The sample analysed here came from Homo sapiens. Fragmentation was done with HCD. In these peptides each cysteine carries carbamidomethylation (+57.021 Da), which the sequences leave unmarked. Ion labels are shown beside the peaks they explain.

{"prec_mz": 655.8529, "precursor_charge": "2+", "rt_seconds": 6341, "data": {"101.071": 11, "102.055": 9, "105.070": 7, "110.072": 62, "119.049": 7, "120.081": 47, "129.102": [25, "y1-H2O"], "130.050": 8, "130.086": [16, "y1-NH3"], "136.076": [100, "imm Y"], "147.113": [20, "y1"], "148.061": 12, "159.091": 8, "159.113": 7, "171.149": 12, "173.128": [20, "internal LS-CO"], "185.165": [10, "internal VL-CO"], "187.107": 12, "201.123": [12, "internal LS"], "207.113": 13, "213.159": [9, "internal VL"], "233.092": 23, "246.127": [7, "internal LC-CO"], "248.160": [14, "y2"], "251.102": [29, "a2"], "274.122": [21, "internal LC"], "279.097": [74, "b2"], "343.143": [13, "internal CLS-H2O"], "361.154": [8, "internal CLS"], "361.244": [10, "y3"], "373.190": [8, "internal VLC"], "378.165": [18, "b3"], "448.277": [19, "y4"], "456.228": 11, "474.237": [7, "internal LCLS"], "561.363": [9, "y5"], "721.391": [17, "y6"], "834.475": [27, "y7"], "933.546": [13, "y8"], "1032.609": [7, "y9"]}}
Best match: YDVVLCLSLTK
Chance of being right: 0.99
Not ruled out: n/a
Molecular formula: C59H99N13O18S
Precursor error: -3.0 ppm
Matched intensity: 67%
Species: Homo sapiens
Neutral mass: 1309.691 Da
Stretches of unproven order: Y1-D2